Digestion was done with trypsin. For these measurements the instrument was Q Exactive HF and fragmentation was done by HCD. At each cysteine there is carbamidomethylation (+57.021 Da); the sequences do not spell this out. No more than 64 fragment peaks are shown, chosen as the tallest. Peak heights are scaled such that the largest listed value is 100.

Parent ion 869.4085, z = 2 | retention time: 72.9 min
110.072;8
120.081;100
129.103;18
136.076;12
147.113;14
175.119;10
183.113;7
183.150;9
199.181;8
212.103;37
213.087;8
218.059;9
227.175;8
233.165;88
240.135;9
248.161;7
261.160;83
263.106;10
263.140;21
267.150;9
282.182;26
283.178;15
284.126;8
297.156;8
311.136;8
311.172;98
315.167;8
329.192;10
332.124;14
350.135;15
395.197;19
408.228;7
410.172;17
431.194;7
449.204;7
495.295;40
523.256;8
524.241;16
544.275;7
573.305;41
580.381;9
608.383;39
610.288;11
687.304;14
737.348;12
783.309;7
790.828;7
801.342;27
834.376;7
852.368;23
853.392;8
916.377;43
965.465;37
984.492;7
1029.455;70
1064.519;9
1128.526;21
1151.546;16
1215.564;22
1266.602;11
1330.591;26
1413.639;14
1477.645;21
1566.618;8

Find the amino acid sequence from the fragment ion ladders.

The precursor at m/z 869.4085 with charge 2+ has a neutral mass of 1736.802 Da.

Here is the y series, read from the C-terminus and starting from water plus a proton (19.018):
y1 147.113: +128.095 = K
y2 248.161: +101.048 = T
y3 395.197: +147.036 = M(+15.99)
y4 524.241: +129.044 = E
y5 687.304: +163.063 = Y
y6 801.342: +114.038 = N
y7 916.377: +115.035 = D
y8 1029.455: +113.078 = L/I
y9 1128.526: +99.071 = V
y10 1215.564: +87.038 = S
y11 1330.591: +115.027 = D
y12 1477.645: +147.054 = F
Delta mass, final y ion to intact peptide (MH+): 260.16 = possibly F + L/I

b ladder as read from the N-terminus, with a proton (1.007) as the base:
b2 261.160: +260.153 = possibly F + L/I
b3 408.228: +147.068 = F
b4 523.256: +115.028 = D
b5 610.288: +87.032 = S

Combined: (260.153 Da)FDSVLDNYEM[+15.9949]TK. These steps give only the mass of each gap. Any L could be I.

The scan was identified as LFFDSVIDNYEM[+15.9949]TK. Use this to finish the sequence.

Gap 260.153 -> LF (260.152)
Total: 1736.797 Da calculated, 1736.802 Da from the precursor.

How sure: 0.99
Interpreted peaks:
y1	147.113
y2	248.161
y3	395.197
y4	524.241
y5	687.304
y6	801.342
y7	916.377
y8	1029.455
y9	1128.526
y10	1215.564
y11	1330.591
y12	1477.645
b2	261.160
b3	408.228
b4	523.256
b5	610.288
y1-H2O	129.103
y6-CH4SO	737.348
y8-CH4SO	965.465
a2	233.165
FD internal	263.106
FDS-H2O internal	332.124
FDS internal	350.135
FFD internal	410.172
FDSV internal	449.204
imm. F	120.081
imm. Y	136.076